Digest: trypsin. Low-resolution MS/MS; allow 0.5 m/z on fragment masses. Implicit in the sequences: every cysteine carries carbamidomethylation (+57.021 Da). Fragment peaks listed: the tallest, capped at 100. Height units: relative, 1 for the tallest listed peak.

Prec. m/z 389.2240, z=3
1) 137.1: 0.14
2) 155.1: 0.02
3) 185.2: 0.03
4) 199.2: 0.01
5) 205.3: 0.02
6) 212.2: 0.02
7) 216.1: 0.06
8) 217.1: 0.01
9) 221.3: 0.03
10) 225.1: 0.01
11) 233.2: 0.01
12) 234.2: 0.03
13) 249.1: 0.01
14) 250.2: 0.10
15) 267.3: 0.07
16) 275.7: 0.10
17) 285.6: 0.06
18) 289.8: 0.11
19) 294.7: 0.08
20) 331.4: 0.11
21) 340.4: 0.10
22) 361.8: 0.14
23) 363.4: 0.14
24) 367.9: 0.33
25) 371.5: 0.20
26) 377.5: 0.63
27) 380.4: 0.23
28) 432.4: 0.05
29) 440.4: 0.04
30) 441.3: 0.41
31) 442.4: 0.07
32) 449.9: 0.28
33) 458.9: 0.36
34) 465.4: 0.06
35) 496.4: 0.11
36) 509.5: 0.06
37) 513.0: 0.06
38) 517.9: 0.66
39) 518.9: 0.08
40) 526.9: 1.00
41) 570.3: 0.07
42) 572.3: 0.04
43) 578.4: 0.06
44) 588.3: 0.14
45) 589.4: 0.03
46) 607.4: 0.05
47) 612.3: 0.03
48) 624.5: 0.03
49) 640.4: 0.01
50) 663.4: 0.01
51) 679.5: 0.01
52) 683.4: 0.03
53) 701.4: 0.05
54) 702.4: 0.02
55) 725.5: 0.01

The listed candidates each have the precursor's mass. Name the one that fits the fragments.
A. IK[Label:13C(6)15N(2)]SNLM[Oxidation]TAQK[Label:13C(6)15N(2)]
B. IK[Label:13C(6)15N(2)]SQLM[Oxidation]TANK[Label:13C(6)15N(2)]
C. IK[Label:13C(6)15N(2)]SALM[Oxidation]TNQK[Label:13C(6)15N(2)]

Best fit: B
Matched b and y ion counts: 5 for A, 16 for B and 6 for C.

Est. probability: 99%
Interpreted peaks: 137.1 (y1-H2O) | 155.1 (y1) | 221.3 (y4++) | 250.2 (b2) | 289.8 (b5++) | 294.7 (y5++) | 340.4 (y3) | 363.4 (b6++) | 441.3 (y4) | 442.4 (y4 13C) | 458.9 (y8++) | 465.4 (b4) | 517.9 (y9-H2O++) | 526.9 (y9++) | 578.4 (b5) | 588.3 (y5) | 589.4 (y5 13C) | 701.4 (y6) | 702.4 (y6 13C) | 725.5 (b6)